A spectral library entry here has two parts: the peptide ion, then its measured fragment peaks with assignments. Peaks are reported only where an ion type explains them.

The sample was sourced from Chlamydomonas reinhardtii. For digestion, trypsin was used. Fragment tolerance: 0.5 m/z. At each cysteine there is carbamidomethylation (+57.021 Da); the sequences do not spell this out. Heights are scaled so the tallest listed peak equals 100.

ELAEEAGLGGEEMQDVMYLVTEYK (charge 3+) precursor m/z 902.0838
[310.2, 20] y2;
[439.3, 22] y3;
[540.3, 71] y4;
[541.3, 23] y4 isotope;
[639.4, 58] y5;
[640.4, 22] y5 isotope;
[643.4, 22] b6;
[752.5, 53] y6;
[753.5, 21] y6 isotope;
[780.6, 37] b15 2+;
[813.4, 60] b8;
[814.5, 25] b8 isotope;
[830.1, 74] b16 2+;
[870.4, 26] b9;
[915.6, 79] y7;
[916.6, 43] y7 isotope;
[946.7, 38] y16 2+;
[977.2, 97] b18 2+;
[1031.8, 34] y18 2+;
[1033.8, 100] b19 2+;
[1046.7, 89] y8;
[1047.6, 47] y8 isotope;
[1067.3, 25] y19 2+;
[1083.3, 100] b20 2+;
[1124.8, 22] b21-H2O 2+;
[1133.9, 73] b21 2+;
[1260.6, 25] y10
Posterior probability: 99%

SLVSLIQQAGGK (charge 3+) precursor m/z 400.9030
[129.1, 3] y1-H2O;
[173.1, 20] a2;
[201.1, 17] b2;
[261.1, 13] y3;
[294.8, 34] y6 2+;
[300.2, 6] b3;
[307.3, 29] b6 2+;
[332.2, 16] y4;
[351.3, 15] y7 2+;
[371.4, 37] b7 2+;
[435.4, 11] b8 2+;
[451.4, 16] y9 2+;
[460.3, 42] y5;
[461.3, 8] y5 isotope;
[471.0, 12] b9 2+;
[482.3, 24] b5-H2O;
[483.3, 9] b5-H2O isotope;
[500.6, 100] y10 2+;
[571.3, 12] y6-NH3;
[588.3, 58] y6;
[589.3, 19] y6 isotope;
[595.4, 6] b6-H2O;
[613.4, 16] b6;
[614.4, 7] b6 isotope
Posterior probability: 99%

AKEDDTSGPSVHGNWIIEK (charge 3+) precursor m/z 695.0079
[498.7, 15] y8 2+;
[559.3, 8] b5;
[612.7, 12] b12 2+;
[660.3, 11] b6;
[668.9, 13] y12 2+;
[671.5, 28] y5-NH3 or y18 3+;
[712.4, 8] y13 2+;
[763.0, 36] y14 2+;
[791.3, 7] b15 2+;
[820.6, 23] y15 2+;
[848.0, 10] b16 2+;
[859.4, 23] y7;
[860.4, 11] y7 isotope;
[878.1, 34] y16 2+;
[904.6, 16] b17 2+;
[933.6, 28] y17-H2O 2+;
[942.6, 100] y17 2+;
[969.0, 12] b18 2+;
[996.5, 14] y8;
[997.5, 8] y8 isotope
Posterior probability: 99%

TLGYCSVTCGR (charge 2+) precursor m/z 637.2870
[187.1, 13] a2;
[272.1, 12] b3;
[392.1, 13] y3;
[407.1, 14] a4;
[420.1, 11] y7 2+;
[493.2, 52] y4;
[530.2, 34] y9 2+;
[577.3, 14] b5-H2O;
[586.7, 14] y10 2+;
[592.2, 14] y5;
[628.5, 100] precursor-H2O 2+;
[679.3, 43] y6;
[680.3, 18] y6 isotope;
[763.3, 12] b7-H2O;
[839.3, 56] y7;
[840.3, 20] y7 isotope;
[1002.4, 13] y8;
[1059.4, 86] y9;
[1060.4, 40] y9 isotope
Posterior probability: 99%

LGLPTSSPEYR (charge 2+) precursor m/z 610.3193
[284.2, 3] b3;
[338.1, 3] y2;
[468.8, 100] y8 2+;
[525.3, 17] y9 2+;
[569.3, 3] b6;
[601.3, 35] precursor-H2O 2+;
[651.2, 5] y5;
[652.3, 2] y5 isotope;
[656.3, 3] b7;
[738.3, 4] y6;
[739.3, 2] y6 isotope;
[839.4, 3] y7;
[936.4, 24] y8;
[937.4, 10] y8 isotope
Posterior probability: 99%